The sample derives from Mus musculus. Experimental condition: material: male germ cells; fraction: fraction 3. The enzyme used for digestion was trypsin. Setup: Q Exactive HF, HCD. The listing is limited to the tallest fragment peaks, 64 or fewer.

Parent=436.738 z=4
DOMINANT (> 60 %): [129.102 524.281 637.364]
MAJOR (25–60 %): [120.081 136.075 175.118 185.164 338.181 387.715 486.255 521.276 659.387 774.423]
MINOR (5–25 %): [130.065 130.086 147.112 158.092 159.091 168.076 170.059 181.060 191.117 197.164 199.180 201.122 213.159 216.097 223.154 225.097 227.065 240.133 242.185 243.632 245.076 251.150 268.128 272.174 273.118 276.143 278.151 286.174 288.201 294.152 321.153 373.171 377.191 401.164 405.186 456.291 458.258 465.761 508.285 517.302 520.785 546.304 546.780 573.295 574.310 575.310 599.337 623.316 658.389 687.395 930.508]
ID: LKEDISQGVHISVYR
ID confidence: 0.99
Modifications: none | Molecular formula: C77H126N22O24 | Bonds covered: 9 of 14 | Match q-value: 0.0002 | Organism: Mus musculus | Precursor neutral mass: 1742.923 Da | Stretches of unproven order: L1-K2, E3-D4, S6-Q7, G8-V9, S12-V13
Annotated peaks: immonium Y = 136.075, y1-NH3 = 158.092, y1 = 175.118, internal IS = 201.122, internal SQ = 216.097, internal HI-CO = 223.154, internal ED-H2O = 227.065, b2 = 242.185, b4²⁺ = 243.632, internal ED = 245.076, internal HI = 251.150, internal SQG = 273.118, internal GVH = 294.152, y2-NH3 = 321.153, y2 = 338.181, internal KED = 373.171, y6²⁺ = 387.715, a4 = 458.258, y8²⁺ = 465.761, b4 = 486.255, y9-H2O²⁺ = 520.785, y9-NH3²⁺ = 521.276, y4 = 524.281, b5 = 599.337, y5 = 637.364, y6 = 774.423, y8 = 930.508